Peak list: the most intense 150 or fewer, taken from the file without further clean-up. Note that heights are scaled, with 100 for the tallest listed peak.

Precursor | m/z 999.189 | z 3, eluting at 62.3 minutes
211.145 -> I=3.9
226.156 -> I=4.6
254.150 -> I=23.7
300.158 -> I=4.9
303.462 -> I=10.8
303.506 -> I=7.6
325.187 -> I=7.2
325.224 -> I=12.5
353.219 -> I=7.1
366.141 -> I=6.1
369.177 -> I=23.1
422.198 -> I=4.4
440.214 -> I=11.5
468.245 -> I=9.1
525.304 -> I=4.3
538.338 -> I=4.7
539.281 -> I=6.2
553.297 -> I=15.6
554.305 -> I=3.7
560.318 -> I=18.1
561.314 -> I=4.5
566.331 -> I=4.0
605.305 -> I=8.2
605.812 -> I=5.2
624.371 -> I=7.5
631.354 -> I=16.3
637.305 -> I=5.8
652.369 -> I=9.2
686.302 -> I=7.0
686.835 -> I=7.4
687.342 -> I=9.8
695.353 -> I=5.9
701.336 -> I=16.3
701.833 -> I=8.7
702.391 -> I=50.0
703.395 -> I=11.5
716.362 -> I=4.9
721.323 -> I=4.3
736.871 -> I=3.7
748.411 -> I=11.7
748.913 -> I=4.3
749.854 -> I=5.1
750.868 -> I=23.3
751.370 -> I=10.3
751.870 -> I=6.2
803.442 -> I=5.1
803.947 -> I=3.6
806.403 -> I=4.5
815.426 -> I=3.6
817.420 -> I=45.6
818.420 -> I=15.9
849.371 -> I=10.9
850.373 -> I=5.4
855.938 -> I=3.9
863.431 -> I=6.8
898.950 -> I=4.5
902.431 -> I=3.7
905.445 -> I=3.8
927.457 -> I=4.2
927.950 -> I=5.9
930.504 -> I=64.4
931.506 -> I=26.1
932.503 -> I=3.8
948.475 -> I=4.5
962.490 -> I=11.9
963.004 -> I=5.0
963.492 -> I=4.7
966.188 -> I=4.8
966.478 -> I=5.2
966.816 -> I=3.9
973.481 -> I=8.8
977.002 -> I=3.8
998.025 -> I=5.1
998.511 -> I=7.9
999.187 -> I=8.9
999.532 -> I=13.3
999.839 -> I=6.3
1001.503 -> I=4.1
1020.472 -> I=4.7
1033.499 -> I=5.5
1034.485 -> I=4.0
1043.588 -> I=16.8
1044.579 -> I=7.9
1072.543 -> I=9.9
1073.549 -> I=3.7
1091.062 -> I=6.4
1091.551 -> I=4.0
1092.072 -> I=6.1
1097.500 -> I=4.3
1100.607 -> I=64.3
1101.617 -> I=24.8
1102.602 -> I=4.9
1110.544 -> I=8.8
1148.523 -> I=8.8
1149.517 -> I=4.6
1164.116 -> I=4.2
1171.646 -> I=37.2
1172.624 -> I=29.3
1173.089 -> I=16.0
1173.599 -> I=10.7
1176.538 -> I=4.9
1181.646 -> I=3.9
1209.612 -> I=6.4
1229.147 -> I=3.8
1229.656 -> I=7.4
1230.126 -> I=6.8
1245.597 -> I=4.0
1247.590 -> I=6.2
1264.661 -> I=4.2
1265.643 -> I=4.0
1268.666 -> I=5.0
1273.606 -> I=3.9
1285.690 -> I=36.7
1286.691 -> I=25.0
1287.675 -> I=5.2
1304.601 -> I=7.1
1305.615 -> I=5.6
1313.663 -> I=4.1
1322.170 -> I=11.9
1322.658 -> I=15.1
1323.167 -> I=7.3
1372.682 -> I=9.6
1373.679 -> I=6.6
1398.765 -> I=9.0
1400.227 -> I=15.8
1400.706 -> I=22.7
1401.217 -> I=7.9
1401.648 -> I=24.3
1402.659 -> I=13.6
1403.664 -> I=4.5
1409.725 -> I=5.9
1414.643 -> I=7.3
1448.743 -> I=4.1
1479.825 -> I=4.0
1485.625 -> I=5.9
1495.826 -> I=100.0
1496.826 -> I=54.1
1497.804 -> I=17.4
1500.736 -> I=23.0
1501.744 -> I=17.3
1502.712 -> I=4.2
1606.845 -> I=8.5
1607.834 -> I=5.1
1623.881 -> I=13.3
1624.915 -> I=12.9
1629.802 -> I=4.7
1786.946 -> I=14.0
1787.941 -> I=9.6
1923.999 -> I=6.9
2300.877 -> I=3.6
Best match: VPGVDAIYWAHYQPLNAGILDAAGSQLR
Reliability: 0.99
PTMs: none; Calculated mass: 2994.5352 Da; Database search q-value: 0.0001; From protein: Glyoxylate reductase/hydroxypyruvate reductase (CCG31673, Q9VII9); Protein positions: 49-76; Neutral mass: 2994.545 Da; Stretches of unproven order: G24-R28
Labelled peaks:
int(PL): 211.145
a3: 226.156
b3: 254.150
int(DAI): 300.158
int(PLN): 325.187
a4: 325.224
b4: 353.219
int(PGVD): 369.177
int(PGVDA): 440.214
b5: 468.245
b6: 539.281
int(PGVDAI): 553.297
int(PGVDAI) iso1: 554.305
y5: 560.318
int(PLNAGI): 566.331
b11²⁺: 605.305
b11²⁺ iso1: 605.812
a7: 624.371
y6: 631.354
b7: 652.369
b12²⁺: 686.835
b12²⁺ iso1: 687.342
y7: 702.391
y7 iso1: 703.395
y15²⁺: 748.411
y15²⁺ iso1: 748.913
b13²⁺: 750.868
b13²⁺ iso1: 751.370
b13²⁺ iso2: 751.870
y16-H2O²⁺: 803.442
y16-H2O²⁺ iso1: 803.947
b8: 815.426
y8: 817.420
y8 iso1: 818.420
b15²⁺: 855.938
y9: 930.504
y9 iso1: 931.506
y9 iso2: 932.503
b17²⁺: 948.475
b18²⁺: 977.002
precursor³⁺: 999.187
b9: 1001.503
y10: 1043.588
b10: 1072.543
b10 iso1: 1073.549
y20²⁺: 1091.062
y11: 1100.607
y11 iso1: 1101.617
y12: 1171.646
b11: 1209.612
y22²⁺: 1229.147
y22²⁺ iso1: 1229.656
y23²⁺: 1264.661
y13-NH3: 1268.666
y13: 1285.690
y13 iso1: 1286.691
y24-NH3²⁺: 1313.663
y24²⁺: 1322.170
b12: 1372.682
b12 iso1: 1373.679
y14: 1398.765
y26²⁺: 1400.227
y27²⁺: 1448.743
y15: 1495.826
y15 iso1: 1496.826
b13: 1500.736
b13 iso1: 1501.744
y16-NH3: 1606.845
y16-NH3 iso1: 1607.834
y16: 1623.881
y17: 1786.946
y17 iso1: 1787.941
y18: 1923.999

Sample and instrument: The sample material stems from Drosophila melanogaster. The study examines how synthetic foldamers that mimic double-stranded DNA affect the chromatin-bound proteome, with a focus on interference with the origin recognition complex. Drosophila cells were grown with 10 µM foldamer or without foldamer for 48 h, then separated into subcellular fractions for proteomic comparison. Sample details: material: cultured cells; medium: Schneider's Drosophila medium; time: 48 h. Digestion of the proteins employed trypsin. The spectra come from Q Exactive HF, and fragmentation was by HCD.